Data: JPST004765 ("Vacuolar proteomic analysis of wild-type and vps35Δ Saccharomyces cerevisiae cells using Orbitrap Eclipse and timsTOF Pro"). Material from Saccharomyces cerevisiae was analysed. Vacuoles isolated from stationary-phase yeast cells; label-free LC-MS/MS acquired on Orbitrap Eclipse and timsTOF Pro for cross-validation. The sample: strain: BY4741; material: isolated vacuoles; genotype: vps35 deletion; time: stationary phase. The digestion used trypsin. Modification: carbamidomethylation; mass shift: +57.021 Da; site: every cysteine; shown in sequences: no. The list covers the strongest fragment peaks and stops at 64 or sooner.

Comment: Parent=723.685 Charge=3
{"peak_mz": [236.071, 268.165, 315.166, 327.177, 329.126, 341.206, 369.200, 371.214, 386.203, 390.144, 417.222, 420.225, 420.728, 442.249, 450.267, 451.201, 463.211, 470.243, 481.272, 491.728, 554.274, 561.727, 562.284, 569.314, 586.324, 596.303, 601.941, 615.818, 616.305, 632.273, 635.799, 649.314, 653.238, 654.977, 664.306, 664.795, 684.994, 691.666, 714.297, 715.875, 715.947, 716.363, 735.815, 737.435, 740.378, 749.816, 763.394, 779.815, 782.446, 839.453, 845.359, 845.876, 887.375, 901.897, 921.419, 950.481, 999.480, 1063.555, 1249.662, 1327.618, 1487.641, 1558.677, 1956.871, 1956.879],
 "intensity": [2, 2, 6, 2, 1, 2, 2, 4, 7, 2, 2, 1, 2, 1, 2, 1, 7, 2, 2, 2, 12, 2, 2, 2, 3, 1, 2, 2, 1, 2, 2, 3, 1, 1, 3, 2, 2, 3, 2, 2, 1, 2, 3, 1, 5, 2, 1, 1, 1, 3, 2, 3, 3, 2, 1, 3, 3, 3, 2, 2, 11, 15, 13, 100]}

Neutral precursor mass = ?
2168.033 Da = 3 × (m/z − 1.00728).

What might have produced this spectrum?
VIPGLMACGEAACVSVHGANR
Assignment confidence: high

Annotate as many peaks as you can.
- 268.165: int. IPG
- 327.177: y6++
- 417.222: y4
- 420.225: y8++
- 420.728: y8++ M+1
- 470.243: int. PGLMA
- 491.728: y9-NH3++
- 554.274: y5
- 562.284: y11-H2O++
- 635.799: y12++
- 664.306: y13++
- 735.815: y14-NH3++
- 740.378: y7
- 839.453: y8
- 845.359: y16++
- 901.897: y17++
- 921.419: y18-H2O++
- 999.480: y9
- 1327.618: y13
- 1487.641: y14
- 1558.677: y15
- 1956.879: y19